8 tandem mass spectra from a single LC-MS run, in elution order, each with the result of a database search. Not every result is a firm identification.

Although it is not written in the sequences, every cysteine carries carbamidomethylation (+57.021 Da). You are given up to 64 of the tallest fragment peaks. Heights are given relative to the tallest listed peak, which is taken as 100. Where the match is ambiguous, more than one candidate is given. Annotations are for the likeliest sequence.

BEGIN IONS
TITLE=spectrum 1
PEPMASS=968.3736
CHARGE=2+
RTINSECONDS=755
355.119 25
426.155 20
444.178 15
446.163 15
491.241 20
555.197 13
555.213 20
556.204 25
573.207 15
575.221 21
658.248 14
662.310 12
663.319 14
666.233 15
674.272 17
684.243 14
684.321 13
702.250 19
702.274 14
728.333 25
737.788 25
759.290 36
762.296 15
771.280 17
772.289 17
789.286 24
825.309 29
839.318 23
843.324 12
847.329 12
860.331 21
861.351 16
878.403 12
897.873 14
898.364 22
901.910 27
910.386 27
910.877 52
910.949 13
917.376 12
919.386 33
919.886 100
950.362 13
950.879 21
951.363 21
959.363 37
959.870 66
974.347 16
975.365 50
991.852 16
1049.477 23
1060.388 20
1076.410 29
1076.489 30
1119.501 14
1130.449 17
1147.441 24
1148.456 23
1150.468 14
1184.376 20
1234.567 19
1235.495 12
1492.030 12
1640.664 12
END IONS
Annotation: 355.119 -> b4-H2O; 426.155 -> b5-H2O; 444.178 -> b5; 491.241 -> y4; 555.197 -> b6-H2O; 573.207 -> b6; 658.248 -> y5; 684.243 -> b7-H2O; 702.250 -> b7; 737.788 -> y13-H2O++; 759.290 -> y6; 771.280 -> b8-H2O; 789.286 -> b8; 843.324 -> y7-NH3; 860.331 -> b9; 919.386 -> parent-H3PO4++; 959.363 -> parent-H2O++; 959.870 -> parent-NH3++; 975.365 -> y8; 1049.477 -> y10-H3PO4; 1076.410 -> b11; 1147.441 -> y10
Candidate: EGGEAEESATDTTS[+79.9663]ETNK
Confidence: 0.65
Alternatives: EGGEAEESATDTTSET[+79.9663]NK 0.25; EGGEAEESATDTT[+79.9663]SETNK 0.05
The peaks do not settle the modification site.

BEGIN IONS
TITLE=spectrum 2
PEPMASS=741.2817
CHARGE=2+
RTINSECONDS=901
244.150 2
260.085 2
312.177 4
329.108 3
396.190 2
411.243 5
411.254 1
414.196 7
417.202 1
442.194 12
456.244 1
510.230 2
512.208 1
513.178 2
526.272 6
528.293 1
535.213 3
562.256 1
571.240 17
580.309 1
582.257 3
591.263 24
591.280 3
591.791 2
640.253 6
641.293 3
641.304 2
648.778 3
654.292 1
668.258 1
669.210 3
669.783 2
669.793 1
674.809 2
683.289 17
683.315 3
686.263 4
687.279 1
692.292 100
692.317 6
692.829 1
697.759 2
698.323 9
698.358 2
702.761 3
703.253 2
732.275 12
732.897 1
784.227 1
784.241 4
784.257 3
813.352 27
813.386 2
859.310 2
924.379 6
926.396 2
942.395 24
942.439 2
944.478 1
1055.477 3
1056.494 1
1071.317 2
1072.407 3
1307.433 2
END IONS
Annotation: 260.085 -> b3; 312.177 -> y2; 329.108 -> b4-H3PO4; 411.243 -> y3; 442.194 -> b5-H3PO4; 526.272 -> y4; 571.240 -> b6-H3PO4; 591.263 -> y11-H3PO4++; 640.253 -> y11++; 641.304 -> y5; 648.778 -> y12-H3PO4++; 669.210 -> b6; 686.263 -> b7-H3PO4; 692.292 -> parent-H3PO4++; 697.759 -> y12++; 698.323 -> y6; 732.275 -> parent-H2O++; 784.241 -> b7; 813.352 -> y7; 924.379 -> y8-H2O; 942.395 -> y8; 1055.477 -> y9; 1071.317 -> b10; 1072.407 -> b11-H3PO4; 1307.433 -> b12
Candidate: SDGS[+79.9663]LEDGDDVHR
Confidence: 0.99

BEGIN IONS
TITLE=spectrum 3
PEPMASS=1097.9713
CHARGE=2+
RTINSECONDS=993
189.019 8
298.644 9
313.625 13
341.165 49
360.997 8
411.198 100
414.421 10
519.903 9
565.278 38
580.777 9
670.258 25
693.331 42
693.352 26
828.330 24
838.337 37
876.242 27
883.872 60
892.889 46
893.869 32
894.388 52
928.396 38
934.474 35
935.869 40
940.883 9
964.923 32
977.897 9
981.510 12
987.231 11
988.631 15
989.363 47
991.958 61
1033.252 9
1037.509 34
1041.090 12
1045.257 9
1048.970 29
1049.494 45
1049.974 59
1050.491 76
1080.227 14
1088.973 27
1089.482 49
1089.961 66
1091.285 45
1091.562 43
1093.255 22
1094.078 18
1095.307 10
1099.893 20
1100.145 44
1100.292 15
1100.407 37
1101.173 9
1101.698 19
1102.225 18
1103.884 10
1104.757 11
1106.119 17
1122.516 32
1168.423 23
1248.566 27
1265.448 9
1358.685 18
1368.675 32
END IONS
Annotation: 411.198 -> b6; 565.278 -> b8; 670.258 -> y6; 693.331 -> b10; 828.330 -> y8; 883.872 -> y20-H2O++; 892.889 -> y20++; 928.396 -> y21++; 991.958 -> y24-H3PO4++; 1048.970 -> parent-H3PO4++; 1088.973 -> parent-H2O++; 1089.482 -> parent-H2O++ 13C; 1122.516 -> b15
Candidate: GGPGAAPGGASPASSSSAASS[+79.9663]PSSGR
Confidence: 0.40
Alternatives: GGPGAAPGGASPASSSSAASSPS[+79.9663]SGR 0.25; GGPGAAPGGASPASSSSAASSPSS[+79.9663]GR 0.25
The peaks do not settle the modification site.

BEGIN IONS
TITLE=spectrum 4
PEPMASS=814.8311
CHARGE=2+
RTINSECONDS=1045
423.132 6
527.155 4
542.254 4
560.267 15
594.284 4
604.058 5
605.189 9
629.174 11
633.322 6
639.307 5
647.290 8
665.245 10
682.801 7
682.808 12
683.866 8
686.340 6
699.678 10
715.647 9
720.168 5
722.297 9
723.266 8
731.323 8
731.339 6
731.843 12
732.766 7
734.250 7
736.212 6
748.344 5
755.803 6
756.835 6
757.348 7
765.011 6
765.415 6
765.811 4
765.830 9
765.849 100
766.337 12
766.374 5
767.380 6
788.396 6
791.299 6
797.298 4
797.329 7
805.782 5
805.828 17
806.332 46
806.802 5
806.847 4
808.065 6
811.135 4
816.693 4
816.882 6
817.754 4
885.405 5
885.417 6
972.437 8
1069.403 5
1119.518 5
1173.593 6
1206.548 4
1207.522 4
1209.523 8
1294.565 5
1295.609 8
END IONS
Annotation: 542.254 -> y6-H2O; 560.267 -> y6; 647.290 -> y7; 731.323 -> y8-NH3; 748.344 -> y8; 765.830 -> parent-H3PO4++; 766.337 -> parent-H3PO4++ 13C; 805.828 -> parent-H2O++; 1069.403 -> b10
Candidate: AAS[+79.9663]EQQADTSGGDSPK
Confidence: 0.45
Alternatives: AASEQQADT[+79.9663]SGGDSPK 0.10
The peaks do not settle the modification site.

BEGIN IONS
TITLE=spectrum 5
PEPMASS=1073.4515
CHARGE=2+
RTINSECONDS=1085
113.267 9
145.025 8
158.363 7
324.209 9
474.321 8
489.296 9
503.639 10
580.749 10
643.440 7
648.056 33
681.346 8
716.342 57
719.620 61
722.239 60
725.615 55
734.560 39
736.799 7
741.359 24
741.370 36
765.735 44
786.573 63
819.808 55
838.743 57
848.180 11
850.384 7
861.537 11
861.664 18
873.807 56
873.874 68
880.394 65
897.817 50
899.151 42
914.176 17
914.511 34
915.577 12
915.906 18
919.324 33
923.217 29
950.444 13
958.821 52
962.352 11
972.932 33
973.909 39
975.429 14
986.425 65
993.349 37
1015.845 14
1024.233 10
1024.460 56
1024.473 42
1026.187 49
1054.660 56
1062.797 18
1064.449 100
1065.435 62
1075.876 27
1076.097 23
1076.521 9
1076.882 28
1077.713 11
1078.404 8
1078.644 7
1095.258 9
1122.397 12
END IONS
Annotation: 741.359 -> y6; 1024.460 -> parent-H3PO4++; 1024.473 -> y9; 1064.449 -> parent-H2O++; 1122.397 -> b10
Candidate: S[+79.9663]NPTPMEPTSPGEHQQNSK
Confidence: 0.50
Alternatives: SNPTPMEPTS[+79.9663]PGEHQQNSK 0.05
The peaks do not settle the modification site.

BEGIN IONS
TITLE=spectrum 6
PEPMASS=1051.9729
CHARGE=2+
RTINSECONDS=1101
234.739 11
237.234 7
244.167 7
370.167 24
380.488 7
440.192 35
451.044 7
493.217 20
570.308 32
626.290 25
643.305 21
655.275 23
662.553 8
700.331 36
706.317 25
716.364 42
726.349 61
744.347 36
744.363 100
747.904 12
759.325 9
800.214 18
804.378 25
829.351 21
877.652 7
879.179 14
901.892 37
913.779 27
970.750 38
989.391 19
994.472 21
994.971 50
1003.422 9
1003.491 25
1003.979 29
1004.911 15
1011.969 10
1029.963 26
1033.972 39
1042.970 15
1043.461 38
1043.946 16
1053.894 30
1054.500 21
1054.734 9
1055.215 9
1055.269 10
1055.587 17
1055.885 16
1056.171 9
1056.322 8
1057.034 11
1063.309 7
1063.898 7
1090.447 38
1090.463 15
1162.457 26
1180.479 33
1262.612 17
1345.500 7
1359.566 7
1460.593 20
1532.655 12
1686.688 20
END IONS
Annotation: 370.167 -> b4-H2O; 626.290 -> b7-NH3; 643.305 -> b7; 655.275 -> y5; 726.349 -> b8-H2O; 744.347 -> b8; 829.351 -> y7; 901.892 -> y18++; 1003.422 -> y9; 1042.970 -> parent-H2O++; 1043.461 -> parent-NH3++; 1090.447 -> y10; 1359.566 -> y13; 1532.655 -> b17-NH3
Candidate: SNVSSPATPTASSSSSTTPT[+79.9663]R
Confidence: 0.35
Alternatives: SNVSSPATPTASSSSSTT[+79.9663]PTR 0.30; SNVSSPATPTASSSSST[+79.9663]TPTR 0.15
The peaks do not settle the modification site.

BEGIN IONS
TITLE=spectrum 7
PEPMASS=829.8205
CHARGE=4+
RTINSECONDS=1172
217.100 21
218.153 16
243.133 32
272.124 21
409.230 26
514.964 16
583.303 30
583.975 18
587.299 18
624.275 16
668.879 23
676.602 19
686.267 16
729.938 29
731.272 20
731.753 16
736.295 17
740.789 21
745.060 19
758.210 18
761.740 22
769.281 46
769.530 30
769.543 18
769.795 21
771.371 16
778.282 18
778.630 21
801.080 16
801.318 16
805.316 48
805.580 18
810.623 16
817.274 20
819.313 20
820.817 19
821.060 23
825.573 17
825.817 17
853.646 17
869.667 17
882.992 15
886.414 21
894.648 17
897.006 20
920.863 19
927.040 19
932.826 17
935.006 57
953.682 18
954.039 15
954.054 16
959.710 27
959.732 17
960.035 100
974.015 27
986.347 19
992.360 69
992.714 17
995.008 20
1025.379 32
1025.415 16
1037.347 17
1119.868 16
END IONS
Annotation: 243.133 -> b2; 272.124 -> int VGD; 409.230 -> y3; 583.303 -> y5; 769.281 -> y28++++; 769.530 -> y28++++ 13C; 771.371 -> y7; 805.316 -> parent-H3PO4++++; 825.573 -> parent-NH3++++; 825.817 -> parent-NH3++++ 13C; 886.414 -> y8; 935.006 -> y25+++; 992.360 -> y27+++; 1025.379 -> y28+++
Candidate: ELVGDTGS[+79.9663]QEGDHEPS[+79.9663]GSETEEDTSSSPHR
Confidence: 0.10
Alternatives: ELVGDTGSQEGDHEPS[+79.9663]GS[+79.9663]ETEEDTSSSPHR 0.10; ELVGDTGS[+79.9663]QEGDHEPSGS[+79.9663]ETEEDTSSSPHR 0.10; ELVGDT[+79.9663]GSQEGDHEPS[+79.9663]GSETEEDTSSSPHR 0.05
The peaks do not settle the modification site.

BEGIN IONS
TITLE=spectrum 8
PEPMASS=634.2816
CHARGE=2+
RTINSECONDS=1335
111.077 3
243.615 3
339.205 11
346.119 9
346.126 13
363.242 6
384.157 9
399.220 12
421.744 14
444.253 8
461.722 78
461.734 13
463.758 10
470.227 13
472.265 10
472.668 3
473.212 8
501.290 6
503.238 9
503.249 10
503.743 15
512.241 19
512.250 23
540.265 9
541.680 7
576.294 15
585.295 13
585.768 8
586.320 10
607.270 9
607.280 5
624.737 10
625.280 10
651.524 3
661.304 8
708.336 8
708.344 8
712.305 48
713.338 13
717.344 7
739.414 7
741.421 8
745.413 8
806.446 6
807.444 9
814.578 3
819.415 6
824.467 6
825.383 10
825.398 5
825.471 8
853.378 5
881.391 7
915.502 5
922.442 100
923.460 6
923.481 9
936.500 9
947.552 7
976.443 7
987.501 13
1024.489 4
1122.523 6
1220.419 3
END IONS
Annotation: 346.126 -> b3; 444.253 -> y4; 461.722 -> y8++; 503.238 -> y9-H2O++; 503.743 -> y9-NH3++; 512.250 -> y9++; 585.295 -> parent-H3PO4++; 607.270 -> y5-H2O; 625.280 -> y5; 712.305 -> y6; 824.467 -> y8-H3PO4; 825.383 -> y7; 922.442 -> y8
Candidate: DETPLST[+79.9663]PTAR
Confidence: 0.80
Alternatives: DETPLS[+79.9663]TPTAR 0.20
The peaks do not settle the modification site.

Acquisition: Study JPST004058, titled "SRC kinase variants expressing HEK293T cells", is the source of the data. This one is from Homo sapiens. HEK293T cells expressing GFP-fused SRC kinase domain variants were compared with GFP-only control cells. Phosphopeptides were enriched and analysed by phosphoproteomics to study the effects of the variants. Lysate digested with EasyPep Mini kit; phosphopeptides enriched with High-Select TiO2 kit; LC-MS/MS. The sample: strain: HEK293T; material: cell lysate; extract: TiO2 phosphopeptide enrichment; genotype: GFP only (control). The proteins had been digested by trypsin.